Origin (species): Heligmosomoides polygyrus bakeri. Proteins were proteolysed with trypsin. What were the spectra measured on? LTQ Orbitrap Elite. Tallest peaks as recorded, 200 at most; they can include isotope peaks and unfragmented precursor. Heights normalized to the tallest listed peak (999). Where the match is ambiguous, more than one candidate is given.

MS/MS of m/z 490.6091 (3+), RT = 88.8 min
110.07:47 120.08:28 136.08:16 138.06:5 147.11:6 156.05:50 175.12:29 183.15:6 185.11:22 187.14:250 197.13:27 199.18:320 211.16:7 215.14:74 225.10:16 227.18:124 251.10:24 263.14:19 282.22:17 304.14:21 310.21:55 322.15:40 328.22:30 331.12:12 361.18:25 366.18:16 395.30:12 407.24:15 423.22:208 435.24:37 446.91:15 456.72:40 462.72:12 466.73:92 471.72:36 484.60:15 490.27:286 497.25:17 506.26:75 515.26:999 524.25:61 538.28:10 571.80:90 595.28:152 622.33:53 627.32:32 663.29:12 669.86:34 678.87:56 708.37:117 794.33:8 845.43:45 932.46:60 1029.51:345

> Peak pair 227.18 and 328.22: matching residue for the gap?
Taking the difference yields 101.04, in agreement with threonine (T), residue mass 101.05.

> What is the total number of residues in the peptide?
It contains 13 residues.

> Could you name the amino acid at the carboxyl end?
That is arginine (R).

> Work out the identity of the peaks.
515.26 y9(2+), 1029.51 y9, 199.18 a2, 187.14 LT-28 internal, 423.22 y7(2+), 595.28 y5, 227.18 b2, 708.37 y6, 466.73 y8(2+), 571.80 y10(2+), 506.26 y9-18(2+), 215.14 LT internal, 524.25 y4, 932.46 y8, 678.87 y12(2+), 310.21 b3-18, 622.33 y11(2+), 110.07 imm(H), 845.43 y7, 322.15 PSH internal, 435.24 IPSH internal, 669.86 y12-18(2+), 328.22 b3, 175.12 y1, 197.13 LT-18 internal, 361.18 y3, 304.14 PSH-18 internal, 225.10 SH internal, 136.08 imm(Y), 484.60 p-18(3+)

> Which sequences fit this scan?
ILTIPSHLAYGER
Probability: 99%

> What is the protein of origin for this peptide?
peptidylprolyl isomerase (A0A183F8D9), residues 10 to 22 (other genes whose proteins hold it: 1).

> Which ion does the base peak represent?
m/z 515.26 is assigned as y9(2+), that is, the last 9 residues (PSHLAYGER), charge 2+.